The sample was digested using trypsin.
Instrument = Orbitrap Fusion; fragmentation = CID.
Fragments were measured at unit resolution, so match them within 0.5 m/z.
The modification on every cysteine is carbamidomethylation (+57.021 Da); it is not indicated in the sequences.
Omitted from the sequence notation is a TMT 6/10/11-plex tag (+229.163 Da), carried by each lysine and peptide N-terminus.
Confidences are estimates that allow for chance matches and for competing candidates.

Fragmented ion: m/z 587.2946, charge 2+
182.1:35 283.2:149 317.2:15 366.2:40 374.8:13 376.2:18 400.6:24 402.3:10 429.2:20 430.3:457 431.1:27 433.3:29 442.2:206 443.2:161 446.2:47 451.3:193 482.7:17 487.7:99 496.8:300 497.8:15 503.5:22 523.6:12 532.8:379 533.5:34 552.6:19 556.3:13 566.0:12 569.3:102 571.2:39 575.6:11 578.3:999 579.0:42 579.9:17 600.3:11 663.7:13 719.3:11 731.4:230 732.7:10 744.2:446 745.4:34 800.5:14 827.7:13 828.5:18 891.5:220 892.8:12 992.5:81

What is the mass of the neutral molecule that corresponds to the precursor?
Multiplying (m/z − 1.00728) by 2 gives a neutral mass of 1172.575 Da.

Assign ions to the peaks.
182.1 is y1 | 283.2 is y2 | 443.2 is y3 | 744.2 is y6 | 430.3 is b2 | 731.4 is b5 | 891.5 is b6 | 992.5 is b7 | 578.3 is parent-H2O²⁺ | 431.1 is b2 M+1

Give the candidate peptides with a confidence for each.
1. SLPGFCTY [98%]

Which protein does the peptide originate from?
Aminoacyl-histidine dipeptidase (PAPYR_5756, A0ABQ8UM35), residues 547 to 554.

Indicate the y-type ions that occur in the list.
y1, y2, y3 and y6.